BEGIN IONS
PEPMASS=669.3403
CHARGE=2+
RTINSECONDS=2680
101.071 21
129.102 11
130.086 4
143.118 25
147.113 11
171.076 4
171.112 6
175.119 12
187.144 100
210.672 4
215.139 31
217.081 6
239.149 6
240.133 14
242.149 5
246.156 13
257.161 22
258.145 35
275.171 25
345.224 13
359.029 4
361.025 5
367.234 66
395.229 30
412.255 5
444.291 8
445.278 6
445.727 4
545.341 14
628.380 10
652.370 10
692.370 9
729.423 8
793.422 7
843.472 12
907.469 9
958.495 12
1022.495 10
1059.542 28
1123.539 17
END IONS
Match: TLTDNTM[Oxidation]TVVAR
Confidence in the match: 99%
Elemental formula: C54H96N16O21S
Theoretical neutral mass: 1336.6657 Da
Error: +0.3 ppm
Intensity explained: 49%
Backbone bonds with an ion: 10 of 11
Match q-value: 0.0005
Measured neutral mass: 1336.666 Da
Peak labels: 175.119 y1; 187.144 a2; 215.139 b2; 246.156 y2; 345.224 y3; 444.291 y4; 445.727 y8-NH3++; 545.341 y5; 628.380 y6-CH4SO; 692.370 y6; 729.423 y7-CH4SO; 793.422 y7; 843.472 y8-CH4SO; 907.469 y8; 958.495 y9-CH4SO; 1022.495 y9; 1059.542 y10-CH4SO; 1123.539 y10

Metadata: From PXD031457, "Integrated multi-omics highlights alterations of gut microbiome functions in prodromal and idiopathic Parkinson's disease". Experimental condition: organism: human gut metagenome; material: feces; clinical group: idiopathic REM sleep behaviour disorder. Proteins were subjected to digestion with trypsin. The peptides were measured on Q Exactive HF.